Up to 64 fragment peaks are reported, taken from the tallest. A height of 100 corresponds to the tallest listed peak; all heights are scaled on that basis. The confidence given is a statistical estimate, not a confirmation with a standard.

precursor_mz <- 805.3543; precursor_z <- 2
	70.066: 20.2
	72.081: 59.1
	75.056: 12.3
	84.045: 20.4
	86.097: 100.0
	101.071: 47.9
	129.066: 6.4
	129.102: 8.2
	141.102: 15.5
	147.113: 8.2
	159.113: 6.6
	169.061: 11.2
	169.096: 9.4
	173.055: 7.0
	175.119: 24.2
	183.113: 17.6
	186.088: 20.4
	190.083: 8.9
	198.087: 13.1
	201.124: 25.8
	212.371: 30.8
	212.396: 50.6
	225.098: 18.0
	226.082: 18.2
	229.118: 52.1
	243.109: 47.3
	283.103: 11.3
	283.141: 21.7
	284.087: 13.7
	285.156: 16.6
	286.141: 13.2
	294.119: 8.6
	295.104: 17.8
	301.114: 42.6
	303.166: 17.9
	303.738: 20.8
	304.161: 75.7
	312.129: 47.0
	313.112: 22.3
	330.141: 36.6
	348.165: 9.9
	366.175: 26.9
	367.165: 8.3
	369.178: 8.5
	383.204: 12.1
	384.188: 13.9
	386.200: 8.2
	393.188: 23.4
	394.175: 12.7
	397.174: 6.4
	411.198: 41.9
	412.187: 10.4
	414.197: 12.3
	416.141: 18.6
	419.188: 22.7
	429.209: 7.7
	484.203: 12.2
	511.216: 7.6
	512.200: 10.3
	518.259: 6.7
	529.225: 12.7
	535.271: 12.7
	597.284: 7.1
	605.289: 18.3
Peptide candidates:
1. LDGQDLSEM[+15.9949]SVDER: 99%
Modifications: oxidation on M9; Monoisotopic mass: 1608.6937 Da; Precursor mass error: +0.2 ppm; Explained intensity: 43%; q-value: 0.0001; Neutral mass: 1608.694 Da
Peak annotations: imm V 72.081; imm E-H2O 84.045; imm L/I 86.097; imm Q 101.071; y1 175.119; a2 201.124; b2 229.118; b3 286.141; int DGQ 301.114; y2 304.161; b4-NH3 397.174; b4 414.197; int DGQD 416.141; y3 419.188; b5-H2O 511.216; b5-NH3 512.200; y4 518.259; b5 529.225; y5 605.289

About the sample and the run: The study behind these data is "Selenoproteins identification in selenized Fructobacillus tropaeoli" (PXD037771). The sample material stems from Fructobacillus tropaeoli. Sample conditions: strain: CRL 2034; material: cell-free extract; medium: MRSf; time: 24 h growth; extract: size-exclusion chromatography selenium peak fraction, trypsin digest. Proteins were subjected to digestion with trypsin. Acquired on Q Exactive HF with HCD.